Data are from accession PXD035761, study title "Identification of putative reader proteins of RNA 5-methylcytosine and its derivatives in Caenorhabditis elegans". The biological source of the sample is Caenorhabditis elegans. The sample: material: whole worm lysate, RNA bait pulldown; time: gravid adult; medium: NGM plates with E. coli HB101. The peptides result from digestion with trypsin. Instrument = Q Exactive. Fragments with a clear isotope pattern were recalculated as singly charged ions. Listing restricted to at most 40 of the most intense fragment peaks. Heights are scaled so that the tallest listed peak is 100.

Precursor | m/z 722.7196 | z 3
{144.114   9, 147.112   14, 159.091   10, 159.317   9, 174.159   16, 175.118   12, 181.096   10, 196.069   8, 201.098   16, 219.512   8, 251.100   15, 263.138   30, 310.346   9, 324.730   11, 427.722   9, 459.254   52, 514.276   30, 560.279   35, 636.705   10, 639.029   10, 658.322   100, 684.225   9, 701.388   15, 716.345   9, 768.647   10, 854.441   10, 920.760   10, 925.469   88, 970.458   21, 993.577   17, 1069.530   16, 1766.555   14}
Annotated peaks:
b9	925.469
y4	459.254
y6	701.388
y1	147.112
b8	854.441
b8++	427.722
Sequence: TRPVADDVAPTAATVIEPSQK (prob. 0.90)
Elemental formula: C93H156N26O33
Calculated monoisotopic mass: 2165.1328 Da
Mass error: +1.9 ppm
Matched intensity: 29%
Bond coverage: 5 of 20
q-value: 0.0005
Protein match: Nonsense-mediated mRNA decay factor SMG9 (smg-9, Q9XWJ1)
Position in protein: 37-57
Organism: Caenorhabditis elegans
Order taken from the database: T1-V8, P10-V15, I16-E17, P18-Q20